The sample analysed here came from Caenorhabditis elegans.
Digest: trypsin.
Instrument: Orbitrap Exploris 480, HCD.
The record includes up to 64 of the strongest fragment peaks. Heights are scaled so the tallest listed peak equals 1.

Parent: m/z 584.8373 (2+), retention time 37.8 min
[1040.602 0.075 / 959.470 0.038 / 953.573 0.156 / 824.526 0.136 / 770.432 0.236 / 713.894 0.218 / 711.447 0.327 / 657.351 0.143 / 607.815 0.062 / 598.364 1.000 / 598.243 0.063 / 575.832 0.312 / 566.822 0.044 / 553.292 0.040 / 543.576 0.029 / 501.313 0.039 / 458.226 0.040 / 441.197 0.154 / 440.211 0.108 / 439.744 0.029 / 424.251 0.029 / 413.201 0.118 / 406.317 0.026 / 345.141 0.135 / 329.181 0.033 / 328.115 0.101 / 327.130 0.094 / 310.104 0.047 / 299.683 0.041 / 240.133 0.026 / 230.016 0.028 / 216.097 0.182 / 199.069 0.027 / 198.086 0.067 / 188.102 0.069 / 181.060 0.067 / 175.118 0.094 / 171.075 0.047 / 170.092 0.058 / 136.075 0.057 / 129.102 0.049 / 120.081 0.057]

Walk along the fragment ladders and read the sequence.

The precursor appears at m/z 584.8373 with charge 2+; its neutral mass is 1167.660 Da.

y ladder (C-terminus first), start = water + proton (19.018):
y1 175.118: +156.100 = R
y ion 501.313: +326.195 = a stretch of undetermined residues
y ion 598.364: +97.051 = P
y ion 711.447: +113.083 = L/I
y ion 824.526: +113.079 = L/I
y ion 953.573: +129.047 = E
y ion 1040.602: +87.029 = S
Taking the last y ion from MH+ leaves 128.07 = Q

Start at 1.007 (a proton) and follow the b series from the N-terminus:
b2 216.097: +215.090 = a mass that would fit N + T, or Q + S
b3 345.141: +129.044 = E
b4 458.226: +113.085 = L/I

Reading, N- to C-terminus: QSELLP[gap 326.195]R (unresolved stretches are given as masses). L stands for leucine or isoleucine, which have the same mass.

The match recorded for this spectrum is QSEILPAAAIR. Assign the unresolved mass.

The gap of 326.195 is AAAI, calculated 326.195.
The whole peptide comes to 1167.661 Da, against 1167.660 measured.

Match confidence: near certain, 99%
Fragment assignments:
175.12,y1
501.31,y5
598.36,y6
299.68,y6 2+
711.45,y7
824.53,y8
953.57,y9
1040.60,y10
216.10,b2
345.14,b3
458.23,b4
198.09,b2-H2O
199.07,b2-NH3
327.13,b3-H2O
328.12,b3-NH3
440.21,b4-H2O
441.20,b4-NH3
553.29,b5-H2O
188.10,a2
575.83,precursor-H2O 2+
240.13,internal PAA
424.25,internal PAAAI